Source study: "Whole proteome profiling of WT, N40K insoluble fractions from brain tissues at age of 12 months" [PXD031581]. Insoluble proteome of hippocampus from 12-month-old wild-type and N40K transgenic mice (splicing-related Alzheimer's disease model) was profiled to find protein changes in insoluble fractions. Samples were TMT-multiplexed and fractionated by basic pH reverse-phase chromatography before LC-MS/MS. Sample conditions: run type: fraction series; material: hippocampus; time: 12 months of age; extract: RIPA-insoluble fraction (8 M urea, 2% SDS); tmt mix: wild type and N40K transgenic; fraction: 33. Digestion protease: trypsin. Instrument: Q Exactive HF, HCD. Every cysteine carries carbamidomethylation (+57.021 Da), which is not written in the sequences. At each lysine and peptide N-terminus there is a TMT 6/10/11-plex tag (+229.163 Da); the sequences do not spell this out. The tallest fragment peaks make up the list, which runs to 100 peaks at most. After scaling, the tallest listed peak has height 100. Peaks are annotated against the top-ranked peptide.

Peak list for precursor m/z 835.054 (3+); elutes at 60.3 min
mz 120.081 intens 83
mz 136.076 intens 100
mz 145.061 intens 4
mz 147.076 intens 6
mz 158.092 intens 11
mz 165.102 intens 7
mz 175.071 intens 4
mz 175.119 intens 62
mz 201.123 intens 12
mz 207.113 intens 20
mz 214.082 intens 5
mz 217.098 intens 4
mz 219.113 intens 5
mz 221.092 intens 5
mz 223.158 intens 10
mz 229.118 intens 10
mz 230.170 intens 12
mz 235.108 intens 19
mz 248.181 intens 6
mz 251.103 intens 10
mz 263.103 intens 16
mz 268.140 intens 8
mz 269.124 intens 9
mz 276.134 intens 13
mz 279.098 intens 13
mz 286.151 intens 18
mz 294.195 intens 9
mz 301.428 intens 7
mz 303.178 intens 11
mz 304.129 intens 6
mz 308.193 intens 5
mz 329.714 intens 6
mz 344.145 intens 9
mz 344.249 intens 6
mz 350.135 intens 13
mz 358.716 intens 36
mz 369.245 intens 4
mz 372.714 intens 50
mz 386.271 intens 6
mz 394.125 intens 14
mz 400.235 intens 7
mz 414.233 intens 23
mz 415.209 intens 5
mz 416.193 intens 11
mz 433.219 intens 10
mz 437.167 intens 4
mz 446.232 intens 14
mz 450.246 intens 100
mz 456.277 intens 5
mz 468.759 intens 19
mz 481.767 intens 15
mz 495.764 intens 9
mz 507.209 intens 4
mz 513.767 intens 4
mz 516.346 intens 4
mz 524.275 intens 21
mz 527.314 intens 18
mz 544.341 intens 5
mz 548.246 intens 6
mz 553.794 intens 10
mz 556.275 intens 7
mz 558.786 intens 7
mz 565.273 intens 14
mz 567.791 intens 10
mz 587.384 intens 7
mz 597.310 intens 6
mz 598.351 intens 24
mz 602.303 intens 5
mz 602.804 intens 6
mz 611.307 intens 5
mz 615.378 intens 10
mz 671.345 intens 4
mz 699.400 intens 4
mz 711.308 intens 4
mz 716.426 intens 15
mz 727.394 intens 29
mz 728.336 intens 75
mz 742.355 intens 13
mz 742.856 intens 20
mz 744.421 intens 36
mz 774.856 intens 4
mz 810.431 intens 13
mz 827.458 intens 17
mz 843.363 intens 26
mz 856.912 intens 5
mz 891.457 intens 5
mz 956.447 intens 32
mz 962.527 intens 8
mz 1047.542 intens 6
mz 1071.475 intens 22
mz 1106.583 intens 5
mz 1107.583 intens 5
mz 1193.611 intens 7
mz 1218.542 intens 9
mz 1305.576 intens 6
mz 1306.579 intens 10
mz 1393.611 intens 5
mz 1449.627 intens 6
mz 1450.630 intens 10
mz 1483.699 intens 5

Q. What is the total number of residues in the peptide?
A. It contains 19 residues.

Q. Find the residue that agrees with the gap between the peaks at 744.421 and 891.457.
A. They sit 147.036 apart, and that matches methionine (M) with oxidation (residue mass 147.035).

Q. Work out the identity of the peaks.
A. y1 (175.119) | y2 (303.178) | y3 (450.246) | y4 (565.273) | y5 (728.336) | y6 (843.363) | y7 (956.447) | y8 (1071.475) | y9 (1218.542) | y10 (1305.576) | y12 (1449.627) | b1 (386.271) | b3 (544.341) | b4 (615.378) | b4^2+ (308.193) | b5 (744.421) | b5^2+ (372.714) | b6 (891.457) | b6^2+ (446.232) | b8^2+ (556.275) | y1-NH3 (158.092) | y2-NH3 (286.151) | y3-NH3 (433.219) | y4-NH3 (548.246) | y5-NH3 (711.308) | b2-NH3 (456.277) | b3-NH3 (527.314) | b4-NH3 (598.351) | b5-NH3 (727.394) | b6-CH4SO (827.458) | b8-CH4SO (1047.542) | b12-CH4SO (1483.699) | a3 (516.346) | a4 (587.384) | a5 (716.426) | internal GS (145.061) | internal SS-CO (147.076) | internal SS (175.071) | internal DL-CO (201.123) | internal SF-CO (207.113) | internal SF-H2O (217.098) | internal YG (221.092) | internal DL (229.118) | internal SF (235.108) | internal DY-CO (251.103) | internal FD (263.103) | internal FQ (276.134) | internal DY (279.098) | internal DLD (344.145) | internal SFD (350.135) | internal DYD (394.125) | internal SSFD (437.167) | internal DLDY (507.209) | F immonium (120.081) | Y immonium (136.076) | cleaved tag (230.170) | y10 iso1 (1306.579) | y12 iso1 (1450.630)

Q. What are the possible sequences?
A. {"RSAAEM(+15.99)YGSSFDLDYDFQR": 0.99}

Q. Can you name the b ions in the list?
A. b1, b3, b4, b5, b6 and b8.

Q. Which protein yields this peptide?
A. Isoform C1 of Heterogeneous nuclear ribonucleoproteins C1/C2 (Hnrnpc, Q9Z204-2), residues 99 to 117.